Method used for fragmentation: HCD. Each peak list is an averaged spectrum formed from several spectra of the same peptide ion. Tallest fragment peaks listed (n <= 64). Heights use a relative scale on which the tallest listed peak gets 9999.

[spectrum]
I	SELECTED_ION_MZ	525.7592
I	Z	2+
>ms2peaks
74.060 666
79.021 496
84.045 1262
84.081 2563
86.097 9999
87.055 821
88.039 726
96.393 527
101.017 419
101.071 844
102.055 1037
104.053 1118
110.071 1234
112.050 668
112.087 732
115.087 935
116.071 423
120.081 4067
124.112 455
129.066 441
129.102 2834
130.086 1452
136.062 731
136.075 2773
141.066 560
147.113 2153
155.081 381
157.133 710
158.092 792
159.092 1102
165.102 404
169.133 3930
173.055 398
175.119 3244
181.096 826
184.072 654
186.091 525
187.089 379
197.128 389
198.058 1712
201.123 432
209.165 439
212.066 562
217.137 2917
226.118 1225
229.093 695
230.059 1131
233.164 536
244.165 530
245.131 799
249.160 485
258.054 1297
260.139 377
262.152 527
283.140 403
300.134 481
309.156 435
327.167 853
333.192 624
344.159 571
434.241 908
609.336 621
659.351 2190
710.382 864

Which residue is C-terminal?
That is lysine (K).

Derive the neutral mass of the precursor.
1049.504 Da, which is the difference m/z − 1.00728 multiplied by 2.

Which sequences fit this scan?
IMM[+15.9949]PQTWK [95%]

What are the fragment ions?
147.113 is y(1) | 333.192 is y(2) | 434.241 is y(3) | 659.351 is y(5) | 245.131 is b(2) | 129.102 is y(1)-18 | 130.086 is y(1)-17 | 217.137 is a(2) | 309.156 is PQT-18 internal | 327.167 is PQT internal | 74.060 is imm. T | 84.045 is imm. Q-17 | 84.081 is imm. K-17 | 86.097 is imm. L/I | 101.071 is imm. Q | 104.053 is imm. M | 159.092 is imm. W

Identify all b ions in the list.
b2.